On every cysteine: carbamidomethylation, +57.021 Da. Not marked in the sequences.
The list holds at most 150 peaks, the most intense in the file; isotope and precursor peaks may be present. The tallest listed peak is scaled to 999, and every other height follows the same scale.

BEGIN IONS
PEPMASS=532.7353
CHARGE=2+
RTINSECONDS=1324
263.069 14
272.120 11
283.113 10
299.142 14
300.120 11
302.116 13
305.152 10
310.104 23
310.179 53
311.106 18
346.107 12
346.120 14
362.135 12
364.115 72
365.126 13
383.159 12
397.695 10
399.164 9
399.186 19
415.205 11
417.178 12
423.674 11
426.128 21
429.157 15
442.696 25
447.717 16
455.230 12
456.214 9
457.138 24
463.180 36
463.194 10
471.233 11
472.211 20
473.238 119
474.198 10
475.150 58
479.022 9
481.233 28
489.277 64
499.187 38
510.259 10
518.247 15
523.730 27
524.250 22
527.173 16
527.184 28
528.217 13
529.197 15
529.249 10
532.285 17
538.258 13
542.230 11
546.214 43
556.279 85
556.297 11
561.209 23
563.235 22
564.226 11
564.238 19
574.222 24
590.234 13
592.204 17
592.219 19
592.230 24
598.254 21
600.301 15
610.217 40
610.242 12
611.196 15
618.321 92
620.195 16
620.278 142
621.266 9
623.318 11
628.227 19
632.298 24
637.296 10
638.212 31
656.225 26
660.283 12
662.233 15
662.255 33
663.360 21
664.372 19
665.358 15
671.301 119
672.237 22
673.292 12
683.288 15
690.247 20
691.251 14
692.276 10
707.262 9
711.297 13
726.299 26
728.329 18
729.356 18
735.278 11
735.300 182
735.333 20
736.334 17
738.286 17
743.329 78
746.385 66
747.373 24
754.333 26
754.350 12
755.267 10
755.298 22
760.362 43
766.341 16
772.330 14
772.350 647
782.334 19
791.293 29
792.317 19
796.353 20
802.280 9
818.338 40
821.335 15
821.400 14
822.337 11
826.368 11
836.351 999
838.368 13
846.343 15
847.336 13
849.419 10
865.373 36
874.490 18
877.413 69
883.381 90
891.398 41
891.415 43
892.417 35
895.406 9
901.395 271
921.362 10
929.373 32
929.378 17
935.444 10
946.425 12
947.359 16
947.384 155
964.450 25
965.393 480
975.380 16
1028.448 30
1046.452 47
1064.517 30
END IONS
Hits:
#1 VETDM[Oxidation]YYK (prob. 0.99)
Modifications: oxidation on M5 | Chemical formula: C47H69N9O17S | Calculated monoisotopic mass: 1063.4532 Da | Matched intensity: 58% | Backbone bonds with an ion: 6 of 7
Fragment ions:
mz,ion
263.069,internal DM[Oxidation]
283.113,internal M[Oxidation]Y-CO
310.179,y2
311.106,internal M[Oxidation]Y
346.107,internal TDM[Oxidation]-H2O
364.115,internal TDM[Oxidation]
455.230,y3-H2O
456.214,y3-NH3
473.238,y3
474.198,y7-H2O++
523.730,precursor-H2O++
527.184,internal TDM[Oxidation]Y
556.279,y4-CH4SO
564.238,a5
574.222,b5-H2O
592.230,b5
620.278,y4
671.301,y5-CH4SO
735.300,y5
755.298,b6
772.350,y6-CH4SO
818.338,y6-H2O
836.351,y6
901.395,y7-CH4SO
947.384,y7-H2O
965.393,y7

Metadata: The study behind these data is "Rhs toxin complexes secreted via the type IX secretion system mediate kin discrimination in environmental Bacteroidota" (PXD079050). Taxonomy: Chryseobacterium nematophagum. Sample details: material: culture supernatant (secreted proteins); genotype: wild type; time: overnight culture; extract: TCA precipitation. Protease: trypsin. Instrument: timsTOF HT.